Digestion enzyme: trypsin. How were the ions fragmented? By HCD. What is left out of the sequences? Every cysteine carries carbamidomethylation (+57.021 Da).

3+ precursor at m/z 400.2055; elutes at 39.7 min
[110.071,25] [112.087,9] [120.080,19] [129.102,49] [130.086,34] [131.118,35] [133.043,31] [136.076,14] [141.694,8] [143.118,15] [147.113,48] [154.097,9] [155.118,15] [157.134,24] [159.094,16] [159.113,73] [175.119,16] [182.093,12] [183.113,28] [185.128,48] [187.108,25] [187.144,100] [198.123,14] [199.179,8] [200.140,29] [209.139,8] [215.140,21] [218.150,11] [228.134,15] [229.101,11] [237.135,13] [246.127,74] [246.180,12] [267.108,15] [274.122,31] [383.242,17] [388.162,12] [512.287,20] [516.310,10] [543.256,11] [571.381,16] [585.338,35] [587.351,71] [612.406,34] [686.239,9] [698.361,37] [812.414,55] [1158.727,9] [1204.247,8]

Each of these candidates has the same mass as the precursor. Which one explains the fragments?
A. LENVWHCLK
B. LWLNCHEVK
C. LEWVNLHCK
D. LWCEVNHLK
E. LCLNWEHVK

E (LCLNWEHVK). b and y ion matches: 2 for A, 4 for B, 2 for C, 2 for D and 8 for E.

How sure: almost certain
Peak labels: y1 (147.113); y2 (246.180); y3 (383.242); y4 (512.287); y5 (698.361); y6 (812.414); y8++ (543.256); b2 (274.122); y1-H2O (129.102); y1-NH3 (130.086); a2 (246.127); internal CLN (388.162); imm(H) (110.071); imm(C(cam)) (133.043); imm(W) (159.094)